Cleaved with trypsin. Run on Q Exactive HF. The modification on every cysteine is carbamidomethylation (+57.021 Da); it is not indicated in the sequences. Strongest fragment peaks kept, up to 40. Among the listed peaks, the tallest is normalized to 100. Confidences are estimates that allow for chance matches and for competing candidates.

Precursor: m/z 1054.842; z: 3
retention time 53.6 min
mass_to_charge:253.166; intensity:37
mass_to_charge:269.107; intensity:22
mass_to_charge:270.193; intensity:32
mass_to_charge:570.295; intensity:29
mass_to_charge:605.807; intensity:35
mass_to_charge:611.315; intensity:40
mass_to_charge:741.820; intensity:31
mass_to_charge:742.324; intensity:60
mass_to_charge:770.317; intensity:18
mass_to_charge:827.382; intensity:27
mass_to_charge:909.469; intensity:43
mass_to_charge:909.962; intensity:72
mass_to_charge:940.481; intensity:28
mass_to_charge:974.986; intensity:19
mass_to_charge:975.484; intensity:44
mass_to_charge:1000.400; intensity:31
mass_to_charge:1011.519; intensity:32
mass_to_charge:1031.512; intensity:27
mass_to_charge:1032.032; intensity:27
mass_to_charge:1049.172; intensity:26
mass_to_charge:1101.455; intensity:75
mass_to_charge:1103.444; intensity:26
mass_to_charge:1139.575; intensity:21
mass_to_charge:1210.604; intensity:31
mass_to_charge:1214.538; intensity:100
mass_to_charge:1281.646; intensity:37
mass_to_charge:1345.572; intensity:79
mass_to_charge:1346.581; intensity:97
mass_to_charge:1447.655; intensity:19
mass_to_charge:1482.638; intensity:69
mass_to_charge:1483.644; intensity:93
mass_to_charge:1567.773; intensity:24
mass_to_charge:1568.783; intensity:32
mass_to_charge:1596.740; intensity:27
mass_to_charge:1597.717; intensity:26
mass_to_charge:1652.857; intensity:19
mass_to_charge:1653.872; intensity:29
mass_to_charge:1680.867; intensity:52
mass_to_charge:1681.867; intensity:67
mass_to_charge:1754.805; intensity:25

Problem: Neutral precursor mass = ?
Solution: In daltons, 3161.504, from (m/z − 1.00728) × 3.

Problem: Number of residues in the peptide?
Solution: It contains 28 residues.

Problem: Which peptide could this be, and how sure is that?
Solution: LRPEDSELAQAAQSAIHMLTTEEYGMDR
Assignment confidence: 0.99
Close rivals: none in contention

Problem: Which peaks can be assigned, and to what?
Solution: 770.317 is y6 | 1000.400 is y8 | 1101.455 is y9 | 1214.538 is y10 | 1345.572 is y11 | 1482.638 is y12 | 741.820 is y12²⁺ | 270.193 is b2 | 611.315 is b5 | 827.382 is b7 | 940.481 is b8 | 1011.519 is b9 | 1139.575 is b10 | 570.295 is b10²⁺ | 1210.604 is b11 | 605.807 is b11²⁺ | 1281.646 is b12 | 1567.773 is b15 | 1680.867 is b16 | 909.469 is b17²⁺ | 974.986 is b18²⁺ | 1031.512 is b19²⁺ | 253.166 is b2-NH3 | 1652.857 is a16 | 1049.172 is prec-NH3³⁺ | 269.107 is internal HM | 975.484 is b18²⁺ iso1 | 1346.581 is y11 iso1 | 1483.644 is y12 iso1 | 1568.783 is b15 iso1 | 1653.872 is a16 iso1 | 1681.867 is b16 iso1